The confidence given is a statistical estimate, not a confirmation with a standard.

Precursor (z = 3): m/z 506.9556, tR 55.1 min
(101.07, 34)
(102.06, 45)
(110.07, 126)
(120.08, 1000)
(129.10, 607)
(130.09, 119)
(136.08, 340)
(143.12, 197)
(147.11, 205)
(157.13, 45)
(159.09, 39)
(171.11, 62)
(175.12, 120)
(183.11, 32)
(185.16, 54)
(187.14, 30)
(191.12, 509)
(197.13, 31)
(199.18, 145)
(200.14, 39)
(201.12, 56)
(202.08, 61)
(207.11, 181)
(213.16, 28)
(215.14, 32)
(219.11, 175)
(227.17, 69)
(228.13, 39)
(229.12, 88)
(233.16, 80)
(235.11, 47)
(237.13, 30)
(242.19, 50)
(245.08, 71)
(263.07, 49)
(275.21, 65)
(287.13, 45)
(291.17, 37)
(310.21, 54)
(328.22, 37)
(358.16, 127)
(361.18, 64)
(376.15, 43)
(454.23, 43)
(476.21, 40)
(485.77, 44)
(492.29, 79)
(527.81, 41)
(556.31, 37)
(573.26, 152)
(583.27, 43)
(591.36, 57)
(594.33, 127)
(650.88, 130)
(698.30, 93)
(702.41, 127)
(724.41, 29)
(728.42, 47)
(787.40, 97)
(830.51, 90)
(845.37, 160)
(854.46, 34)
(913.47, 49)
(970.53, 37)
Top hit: AFLDELKAENIKK
Reliability: 99%
Competing matches: n/a
Elemental formula: C69H115N17O21
Calculated monoisotopic mass: 1517.8453 Da
Error: -0.2 ppm
Bonds covered: 7 of 12
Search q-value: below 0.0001
Protein's organism: Homo sapiens
Measured neutral mass: 1517.845 Da
Order not shown by the fragments: D4-L6, A8-I11
Peaks accounted for: immonium E 102.06, immonium F 120.08, y1-H2O 129.10, y1-NH3 130.09, y1 147.11, a2 191.12, b2 219.11, y2 275.21, LDE internal 358.16, y9-H2O++ 527.81, y10++ 594.33, y11++ 650.88, y6 702.41, y12++ 724.41, y7 830.51

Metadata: The sample was obtained from Homo sapiens. Proteins were digested with trypsin. Tandem mass spectra were obtained on Q Exactive Plus by means of HCD fragmentation.